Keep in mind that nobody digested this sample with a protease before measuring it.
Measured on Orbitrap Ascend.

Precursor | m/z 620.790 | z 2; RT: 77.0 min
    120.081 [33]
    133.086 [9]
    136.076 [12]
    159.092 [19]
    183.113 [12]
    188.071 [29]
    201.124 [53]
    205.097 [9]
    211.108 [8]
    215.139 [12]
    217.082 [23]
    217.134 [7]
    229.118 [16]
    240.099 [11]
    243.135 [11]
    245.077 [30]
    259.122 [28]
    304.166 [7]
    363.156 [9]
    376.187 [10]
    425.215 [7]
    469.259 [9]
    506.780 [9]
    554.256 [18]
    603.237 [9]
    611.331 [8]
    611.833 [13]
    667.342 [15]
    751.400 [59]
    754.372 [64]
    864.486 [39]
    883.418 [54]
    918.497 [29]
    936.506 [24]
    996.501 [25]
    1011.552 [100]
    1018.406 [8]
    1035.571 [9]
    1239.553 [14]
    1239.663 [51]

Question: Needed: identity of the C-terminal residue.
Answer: Y, tyrosine.

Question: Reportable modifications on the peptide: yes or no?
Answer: No.

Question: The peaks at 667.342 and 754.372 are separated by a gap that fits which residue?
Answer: The interval measures 87.030 and matches serine (S), residue mass 87.032.

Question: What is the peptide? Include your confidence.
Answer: DELESIERSY
Probability correct: 99%
Competing matches: -

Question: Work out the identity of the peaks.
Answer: 136.076 is Y immonium, 217.082 is a2, 245.077 is b2, 425.215 is y3, 554.256 is y4, 667.342 is y5, 754.372 is y6, 883.418 is y7, 996.501 is y8
Looks chimeric with: EVFIGRPHVW (2+), giving 205.097 is y1, 229.118 is b2, 304.166 is y2, 376.187 is b3, 751.400 is y6, 864.486 is y7, 936.506 is b8, 1011.552 is y8, 1035.571 is b9